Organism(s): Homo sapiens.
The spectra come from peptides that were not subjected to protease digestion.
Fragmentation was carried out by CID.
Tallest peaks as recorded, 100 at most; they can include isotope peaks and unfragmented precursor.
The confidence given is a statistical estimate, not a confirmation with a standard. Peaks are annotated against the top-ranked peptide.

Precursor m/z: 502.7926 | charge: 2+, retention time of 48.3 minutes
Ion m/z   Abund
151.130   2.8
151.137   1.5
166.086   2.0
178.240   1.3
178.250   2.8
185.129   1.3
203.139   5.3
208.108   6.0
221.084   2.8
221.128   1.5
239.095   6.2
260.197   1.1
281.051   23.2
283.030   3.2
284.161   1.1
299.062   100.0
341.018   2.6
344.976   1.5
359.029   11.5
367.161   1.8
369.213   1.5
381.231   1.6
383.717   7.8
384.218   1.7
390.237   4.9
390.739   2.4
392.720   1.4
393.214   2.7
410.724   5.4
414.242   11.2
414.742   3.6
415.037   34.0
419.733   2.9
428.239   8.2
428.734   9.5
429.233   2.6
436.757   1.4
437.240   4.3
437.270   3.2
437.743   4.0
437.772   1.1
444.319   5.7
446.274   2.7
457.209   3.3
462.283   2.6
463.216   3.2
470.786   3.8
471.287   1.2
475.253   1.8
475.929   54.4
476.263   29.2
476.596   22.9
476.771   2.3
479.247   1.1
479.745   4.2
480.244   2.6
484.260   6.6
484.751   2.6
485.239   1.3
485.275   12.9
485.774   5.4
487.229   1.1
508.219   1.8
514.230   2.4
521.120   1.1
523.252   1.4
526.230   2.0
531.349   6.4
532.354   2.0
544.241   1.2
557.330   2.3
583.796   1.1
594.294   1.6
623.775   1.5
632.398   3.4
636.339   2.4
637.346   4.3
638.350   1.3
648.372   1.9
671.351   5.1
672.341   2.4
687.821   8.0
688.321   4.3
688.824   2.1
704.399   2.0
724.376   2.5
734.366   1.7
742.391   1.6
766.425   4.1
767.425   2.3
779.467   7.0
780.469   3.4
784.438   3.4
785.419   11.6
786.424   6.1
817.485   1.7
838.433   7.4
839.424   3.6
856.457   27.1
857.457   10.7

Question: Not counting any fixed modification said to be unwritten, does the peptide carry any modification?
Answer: No, there is none to report.

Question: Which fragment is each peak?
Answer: 203.139 y2 +AL | 444.319 y4 +KL | 531.349 y5 +S | 632.398 y6 +T | 779.467 y7 +F | 390.237 y7(2+) | 185.129 y2-18 | 381.231 y7-18(2+) | 208.108 b2-18 | 457.209 b4-17 | 544.241 b5-17 | 671.351 b6-18 | 672.341 b6-17 | 784.438 b7-18 | 785.419 b7-17 | 392.720 b7-18(2+) | 393.214 b7-17(2+) | 856.457 b8-17 | 428.239 b8-18(2+) | 428.734 b8-17(2+) | 390.739 y7(2+) M+1 | 429.233 b8-17(2+) M+1 | 532.354 y5 M+1 | 780.469 y7 M+1 | 786.424 b7-17 M+1 | 857.457 b8-17 M+1

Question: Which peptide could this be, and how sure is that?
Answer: QPFTSKLAL (confident, 99%)

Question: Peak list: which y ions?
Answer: y2, y4, y5, y6 and y7.

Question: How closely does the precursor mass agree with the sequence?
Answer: We calculate m/z 502.7924, so the error is +0.4 ppm.

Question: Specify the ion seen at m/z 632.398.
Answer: The signal at m/z 632.398 is annotated y6: the last 6 residues (TSKLAL), charge 1+.

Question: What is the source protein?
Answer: ER degradation-enhancing alpha-mannosidase-like protein 2 (EDEM2, Q9BV94), residues 561 to 569.